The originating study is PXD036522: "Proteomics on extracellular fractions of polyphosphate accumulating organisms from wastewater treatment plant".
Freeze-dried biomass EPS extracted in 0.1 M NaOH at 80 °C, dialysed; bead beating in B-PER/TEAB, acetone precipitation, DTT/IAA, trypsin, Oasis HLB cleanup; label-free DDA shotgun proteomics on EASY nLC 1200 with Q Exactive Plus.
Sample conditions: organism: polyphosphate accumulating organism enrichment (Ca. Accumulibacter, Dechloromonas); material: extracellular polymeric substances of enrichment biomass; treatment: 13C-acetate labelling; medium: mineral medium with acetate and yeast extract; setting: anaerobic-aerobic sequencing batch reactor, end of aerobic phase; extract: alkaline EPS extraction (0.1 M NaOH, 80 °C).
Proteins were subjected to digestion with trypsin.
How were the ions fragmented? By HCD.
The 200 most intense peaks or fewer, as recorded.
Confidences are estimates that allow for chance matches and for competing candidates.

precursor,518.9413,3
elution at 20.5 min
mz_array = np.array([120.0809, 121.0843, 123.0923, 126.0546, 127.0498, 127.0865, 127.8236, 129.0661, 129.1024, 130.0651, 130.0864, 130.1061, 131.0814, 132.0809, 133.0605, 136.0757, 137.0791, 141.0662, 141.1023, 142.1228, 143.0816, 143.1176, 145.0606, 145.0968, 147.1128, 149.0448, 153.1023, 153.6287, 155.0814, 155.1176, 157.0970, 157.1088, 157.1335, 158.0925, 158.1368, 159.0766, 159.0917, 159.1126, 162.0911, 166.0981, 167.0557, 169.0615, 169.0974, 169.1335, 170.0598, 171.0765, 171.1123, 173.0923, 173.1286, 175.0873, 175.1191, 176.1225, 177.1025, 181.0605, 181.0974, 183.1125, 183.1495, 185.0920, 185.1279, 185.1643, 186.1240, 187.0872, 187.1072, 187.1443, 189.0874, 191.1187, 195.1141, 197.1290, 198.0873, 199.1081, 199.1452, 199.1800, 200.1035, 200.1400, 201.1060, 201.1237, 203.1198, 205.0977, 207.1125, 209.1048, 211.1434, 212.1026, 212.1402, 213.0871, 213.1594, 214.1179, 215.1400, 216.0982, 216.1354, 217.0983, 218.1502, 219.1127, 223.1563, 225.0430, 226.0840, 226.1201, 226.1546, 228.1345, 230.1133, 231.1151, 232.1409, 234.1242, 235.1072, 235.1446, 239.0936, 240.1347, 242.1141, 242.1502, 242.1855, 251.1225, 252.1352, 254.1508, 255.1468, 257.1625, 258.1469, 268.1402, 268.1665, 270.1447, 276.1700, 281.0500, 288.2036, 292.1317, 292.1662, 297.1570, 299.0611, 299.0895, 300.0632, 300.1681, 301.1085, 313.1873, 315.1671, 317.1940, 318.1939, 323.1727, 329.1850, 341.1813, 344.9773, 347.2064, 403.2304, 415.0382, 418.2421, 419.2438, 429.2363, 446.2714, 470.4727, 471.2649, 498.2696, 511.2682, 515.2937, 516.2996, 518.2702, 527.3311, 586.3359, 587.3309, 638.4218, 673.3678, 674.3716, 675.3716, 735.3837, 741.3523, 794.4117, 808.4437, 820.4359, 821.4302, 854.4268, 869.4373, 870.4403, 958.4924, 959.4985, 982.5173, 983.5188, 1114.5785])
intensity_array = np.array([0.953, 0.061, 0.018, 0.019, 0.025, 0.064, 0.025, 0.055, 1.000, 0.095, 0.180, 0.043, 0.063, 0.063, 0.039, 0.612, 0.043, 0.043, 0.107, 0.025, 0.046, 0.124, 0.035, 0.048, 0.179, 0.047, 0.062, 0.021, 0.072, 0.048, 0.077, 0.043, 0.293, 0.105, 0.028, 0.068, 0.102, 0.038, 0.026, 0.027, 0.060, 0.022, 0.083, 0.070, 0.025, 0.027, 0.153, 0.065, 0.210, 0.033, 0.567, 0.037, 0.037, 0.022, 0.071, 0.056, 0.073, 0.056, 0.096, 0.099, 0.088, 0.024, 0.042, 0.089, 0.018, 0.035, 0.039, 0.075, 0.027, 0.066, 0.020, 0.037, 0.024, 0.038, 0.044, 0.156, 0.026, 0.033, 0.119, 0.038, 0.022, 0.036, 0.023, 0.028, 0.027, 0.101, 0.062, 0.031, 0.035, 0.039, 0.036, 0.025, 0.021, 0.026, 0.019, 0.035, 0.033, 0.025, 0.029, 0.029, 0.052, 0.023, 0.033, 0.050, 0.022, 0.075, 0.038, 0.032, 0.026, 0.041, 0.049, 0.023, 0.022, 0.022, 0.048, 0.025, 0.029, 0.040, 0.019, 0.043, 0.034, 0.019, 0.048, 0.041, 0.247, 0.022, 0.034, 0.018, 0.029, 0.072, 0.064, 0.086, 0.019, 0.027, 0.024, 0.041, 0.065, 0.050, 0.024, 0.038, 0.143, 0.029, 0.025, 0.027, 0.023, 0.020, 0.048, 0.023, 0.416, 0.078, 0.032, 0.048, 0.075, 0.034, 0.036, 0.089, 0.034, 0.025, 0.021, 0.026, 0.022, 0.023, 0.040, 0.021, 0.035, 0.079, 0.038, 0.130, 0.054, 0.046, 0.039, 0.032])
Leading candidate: YKVNVMFSAPTAAR
Estimated probability: 99%
Chemical formula: C70H111N19O19S; Calculated mass: 1553.8024 Da; Mass error: -0.2 ppm; Explained intensity: 32%; Neutral mass: 1553.802 Da; Order not fixed by the main ion series: Y1-K2, V3-M6
Identified fragments: 120.0809 imm F; 136.0757 imm Y; 175.1191 y1+; 515.2937 y5+; 418.2421 y4+; 158.0925 y1-NH3+; 673.3678 y7+; 317.1940 y3+; 516.2996 y5+ isotope; 586.3359 y6+; 313.1873 VNV internal; 121.0843 imm F isotope; 252.1352 APT-H2O internal; 258.1469 y5++; 292.1662 b2+; 498.2696 y5-NH3+; 137.0791 imm Y isotope; 157.1088 y1-H2O+; 341.1813 APTA internal; 820.4359 y8+; 270.1447 APT internal; 176.1225 y1+ isotope; 674.3716 y7+ isotope; 419.2438 y4+ isotope; 675.3716 y7+ 2nd isotope; 735.3837 b6+; 318.1939 y3+ isotope; 300.1681 y3-NH3+